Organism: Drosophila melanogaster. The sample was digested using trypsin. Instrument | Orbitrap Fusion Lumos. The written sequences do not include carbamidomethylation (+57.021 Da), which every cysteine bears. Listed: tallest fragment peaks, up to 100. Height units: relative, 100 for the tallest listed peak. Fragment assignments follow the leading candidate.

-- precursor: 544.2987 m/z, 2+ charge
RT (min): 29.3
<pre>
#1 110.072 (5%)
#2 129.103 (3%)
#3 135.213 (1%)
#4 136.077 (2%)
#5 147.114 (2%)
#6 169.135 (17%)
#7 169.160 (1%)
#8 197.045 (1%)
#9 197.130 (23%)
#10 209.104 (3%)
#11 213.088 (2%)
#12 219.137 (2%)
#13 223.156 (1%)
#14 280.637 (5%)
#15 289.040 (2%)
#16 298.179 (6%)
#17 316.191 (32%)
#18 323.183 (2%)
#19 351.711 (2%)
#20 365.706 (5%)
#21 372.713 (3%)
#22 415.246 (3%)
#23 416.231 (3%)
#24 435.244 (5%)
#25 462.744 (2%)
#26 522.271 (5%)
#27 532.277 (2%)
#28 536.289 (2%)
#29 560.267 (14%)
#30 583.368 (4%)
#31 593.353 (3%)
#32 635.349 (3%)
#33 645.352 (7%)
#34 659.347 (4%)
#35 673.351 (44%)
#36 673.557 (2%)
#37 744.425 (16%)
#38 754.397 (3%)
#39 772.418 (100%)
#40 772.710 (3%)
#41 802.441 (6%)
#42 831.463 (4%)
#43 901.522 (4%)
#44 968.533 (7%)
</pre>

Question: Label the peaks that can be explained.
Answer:
* 110.072 = imm H
* 169.135 = int(VP-28)
* 197.130 = int(VP)
* 219.137 = y2
* 223.156 = a2
* 280.637 = b5^2
* 298.179 = y3-18
* 316.191 = y3
* 435.244 = b8^2
* 560.267 = b5
* 645.352 = a6
* 673.351 = b6
* 744.425 = a7
* 772.418 = b7
* 968.533 = b9

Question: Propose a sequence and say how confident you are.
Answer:
#1 HLDGHLVPVT	0.99

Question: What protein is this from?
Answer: DnaJ homolog shv (shv, Q9VPQ2), residues 278 to 287.